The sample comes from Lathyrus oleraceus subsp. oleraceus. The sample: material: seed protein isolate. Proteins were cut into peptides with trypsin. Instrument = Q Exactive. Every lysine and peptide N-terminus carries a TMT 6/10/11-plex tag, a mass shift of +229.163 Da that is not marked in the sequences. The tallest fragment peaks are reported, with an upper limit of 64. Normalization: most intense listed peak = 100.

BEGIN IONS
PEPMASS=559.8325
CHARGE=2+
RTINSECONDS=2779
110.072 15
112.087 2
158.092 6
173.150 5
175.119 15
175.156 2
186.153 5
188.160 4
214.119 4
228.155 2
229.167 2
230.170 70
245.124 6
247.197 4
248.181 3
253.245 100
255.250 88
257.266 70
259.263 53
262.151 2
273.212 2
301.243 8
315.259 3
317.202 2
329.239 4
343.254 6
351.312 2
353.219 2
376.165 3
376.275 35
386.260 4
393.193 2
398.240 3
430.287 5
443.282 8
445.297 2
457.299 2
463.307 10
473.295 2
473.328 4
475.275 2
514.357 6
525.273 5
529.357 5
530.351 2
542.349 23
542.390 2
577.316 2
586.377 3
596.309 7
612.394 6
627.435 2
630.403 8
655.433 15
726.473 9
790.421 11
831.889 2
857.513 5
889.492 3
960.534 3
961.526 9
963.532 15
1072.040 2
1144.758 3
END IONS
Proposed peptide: VGGVLAMSR - firm
PTMs: only the fixed ones
Chemical formula: C45[13C]4H88N13[15N]O13S
Calculated monoisotopic mass: 1117.6481 Da
Precursor mass error: +2.1 ppm
Matched intensity: 28%
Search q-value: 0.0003
From protein: protein-serine/threonine phosphatase (KIW84_052420, A0A9D4WQ20)
Location: 252-260
Species: Pisum sativum
Measured neutral mass: 1117.650 Da
What each peak is: [(112.087, "Imm-R-NH3"), (158.092, "y1-NH3"), (175.119, "y1"), (230.170, "cleaved tag"), (245.124, "y2-NH3"), (262.151, "y2"), (301.243, "a1"), (329.239, "b1"), (376.165, "y3-NH3"), (386.260, "b2"), (393.193, "y3"), (443.282, "b3"), (514.357, "a4"), (542.349, "b4"), (577.316, "y5"), (627.435, "a5"), (655.433, "b5"), (726.473, "b6"), (790.421, "y8"), (857.513, "b7")]